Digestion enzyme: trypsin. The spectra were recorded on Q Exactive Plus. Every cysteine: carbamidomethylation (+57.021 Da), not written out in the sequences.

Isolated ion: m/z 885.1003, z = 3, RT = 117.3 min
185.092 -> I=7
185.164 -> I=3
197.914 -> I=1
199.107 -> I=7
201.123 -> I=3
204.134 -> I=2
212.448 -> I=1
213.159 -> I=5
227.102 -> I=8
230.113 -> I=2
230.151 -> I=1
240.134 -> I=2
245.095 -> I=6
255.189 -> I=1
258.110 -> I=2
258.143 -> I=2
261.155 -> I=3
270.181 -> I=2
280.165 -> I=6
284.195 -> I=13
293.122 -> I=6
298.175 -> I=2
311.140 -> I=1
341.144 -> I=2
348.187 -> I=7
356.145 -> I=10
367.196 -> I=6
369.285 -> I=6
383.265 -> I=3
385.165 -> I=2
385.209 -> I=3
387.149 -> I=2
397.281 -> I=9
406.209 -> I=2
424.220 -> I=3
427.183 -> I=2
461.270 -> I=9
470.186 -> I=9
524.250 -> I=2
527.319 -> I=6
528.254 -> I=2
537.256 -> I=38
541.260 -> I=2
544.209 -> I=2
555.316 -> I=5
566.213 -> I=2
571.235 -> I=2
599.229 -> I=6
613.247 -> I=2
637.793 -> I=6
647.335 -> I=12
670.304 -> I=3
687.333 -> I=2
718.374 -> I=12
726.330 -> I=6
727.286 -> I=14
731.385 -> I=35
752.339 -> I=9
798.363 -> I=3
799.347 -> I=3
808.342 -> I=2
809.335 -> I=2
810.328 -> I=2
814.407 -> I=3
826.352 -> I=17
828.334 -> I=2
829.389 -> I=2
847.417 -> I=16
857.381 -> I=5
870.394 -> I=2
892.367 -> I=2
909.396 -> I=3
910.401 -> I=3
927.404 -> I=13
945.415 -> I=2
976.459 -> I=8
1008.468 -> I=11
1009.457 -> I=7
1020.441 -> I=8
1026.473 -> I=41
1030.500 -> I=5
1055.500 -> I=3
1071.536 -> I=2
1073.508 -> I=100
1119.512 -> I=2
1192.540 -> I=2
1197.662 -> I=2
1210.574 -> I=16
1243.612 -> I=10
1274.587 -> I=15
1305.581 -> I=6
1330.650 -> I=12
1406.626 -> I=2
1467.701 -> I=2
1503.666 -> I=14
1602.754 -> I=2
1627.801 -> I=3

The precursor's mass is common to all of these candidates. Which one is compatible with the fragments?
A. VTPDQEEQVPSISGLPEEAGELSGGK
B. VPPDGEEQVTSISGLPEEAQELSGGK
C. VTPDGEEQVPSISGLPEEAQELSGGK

Choice A, VTPDQEEQVPSISGLPEEAGELSGGK.

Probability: 99%
Peak identities: int(PS) (185.092); int(TP) (199.107); b2 (201.123); y2 (204.134); int(PE) (227.102); int(QE-28) (230.113); int(ISG-18) (240.134); int(QE) (258.110); int(ISG) (258.143); y3 (261.155); a3 (270.181); b3-18 (280.165); b3 (298.175); int(PDQ) (341.144); y4 (348.187); int(PEE) (356.145); int(PSIS) (385.209); int(QEE) (387.149); int(PEEA) (427.183); y5 (461.270); int(PDQE) (470.186); y11-18^2 (528.254); y11^2 (537.256); b5 (541.260); int(PSISGL) (555.316); int(PDQEE) (599.229); int(PEEAGE) (613.247); y7 (647.335); b6 (670.304); y8 (718.374); int(PDQEEQ) (727.286); b7 (799.347); y17^2 (814.407); y9 (847.417); b8-18 (909.396); b8-18 iso1 (910.401); b8 (927.404); y10 (976.459); b9-18 (1008.468); b9-17 (1009.457); b9 (1026.473); y11-18 (1055.500); y11 (1073.508); b11-18 (1192.540); y13 (1243.612); y14 (1330.650); b14 (1467.701); y17 (1627.801)